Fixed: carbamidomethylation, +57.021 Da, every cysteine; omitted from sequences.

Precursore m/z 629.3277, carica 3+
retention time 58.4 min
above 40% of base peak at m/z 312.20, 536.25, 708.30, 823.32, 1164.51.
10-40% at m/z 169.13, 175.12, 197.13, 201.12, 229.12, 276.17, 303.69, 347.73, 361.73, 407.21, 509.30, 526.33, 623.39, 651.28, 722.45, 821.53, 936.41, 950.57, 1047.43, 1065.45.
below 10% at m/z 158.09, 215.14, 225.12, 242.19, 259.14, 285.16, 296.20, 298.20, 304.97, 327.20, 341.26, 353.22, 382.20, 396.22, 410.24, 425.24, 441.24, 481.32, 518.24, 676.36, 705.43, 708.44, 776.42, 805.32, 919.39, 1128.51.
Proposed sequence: IKVANPVVELDGDEMTR
Assignment confidence: confident, 99%
Calculated monoisotopic mass: 1884.9615 Da
Intensity explained: 92%
Bonds covered: 14 of 16
Protein match: Isocitrate dehydrogenase [NADP] (DPMN_020982, A0A9D4NM55)
Position in protein: 42-58
Taxon: Dreissena polymorpha
Residues whose order the peaks leave open: I1-K2, A4-N5
Peak assignments: 158.09 is y1-NH3, 169.13 is internal PV-CO, 175.12 is y1, 197.13 is internal PV, 201.12 is internal VE-CO, 229.12 is internal VE, 242.19 is b2, 259.14 is y2-NH3, 276.17 is y2, 285.16 is internal VAN, 296.20 is internal PVV, 303.69 is b6-NH3(2+), 312.20 is b6(2+), 341.26 is b3, 353.22 is b7-NH3(2+), 361.73 is b7(2+), 407.21 is y3, 410.24 is internal NPVV, 425.24 is internal PVVE, 509.30 is b5-NH3, 518.24 is y4-H2O, 526.33 is b5, 536.25 is y4, 623.39 is b6, 651.28 is y5, 705.43 is b7-NH3, 708.30 is y6, 722.45 is b7, 805.32 is y7-H2O, 821.53 is b8, 823.32 is y7, 919.39 is y8-NH3, 936.41 is y8, 950.57 is b9, 1047.43 is y9-H2O, 1065.45 is y9, 1164.51 is y10

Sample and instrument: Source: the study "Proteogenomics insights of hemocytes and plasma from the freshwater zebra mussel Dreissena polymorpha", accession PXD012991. Derived from Dreissena polymorpha. Proteolysis: trypsin. Spectra from Q Exactive.